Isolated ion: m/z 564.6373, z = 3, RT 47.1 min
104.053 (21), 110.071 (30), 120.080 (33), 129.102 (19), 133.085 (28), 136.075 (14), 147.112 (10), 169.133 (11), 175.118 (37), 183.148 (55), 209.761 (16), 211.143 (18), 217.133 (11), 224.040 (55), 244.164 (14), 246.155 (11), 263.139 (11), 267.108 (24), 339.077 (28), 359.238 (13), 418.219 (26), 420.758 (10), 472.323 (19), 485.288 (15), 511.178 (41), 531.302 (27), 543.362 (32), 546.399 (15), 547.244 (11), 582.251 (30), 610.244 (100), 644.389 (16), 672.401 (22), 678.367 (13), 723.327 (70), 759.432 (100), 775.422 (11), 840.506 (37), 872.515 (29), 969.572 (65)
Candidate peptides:
1) HEDEVIPLSEALLAR: confident, 99%
Bond coverage: 12 of 14; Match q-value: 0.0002
Identified fragments: {"y7": 759.432, "b5": 610.244, "b6": 723.327, "y9": 969.572, "int(IP-CO)": 183.148, "b4": 511.178, "y1": 175.118, "y5": 543.362, "a5": 582.251, "immonium H": 110.071, "y8": 872.515, "b2": 267.108, "y6": 672.401, "y4": 472.323, "int(IP)": 211.143, "y9(2+)": 485.288, "y3": 359.238, "y2": 246.155}

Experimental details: Cleaved with trypsin. Analysis was carried out on Q Exactive HF.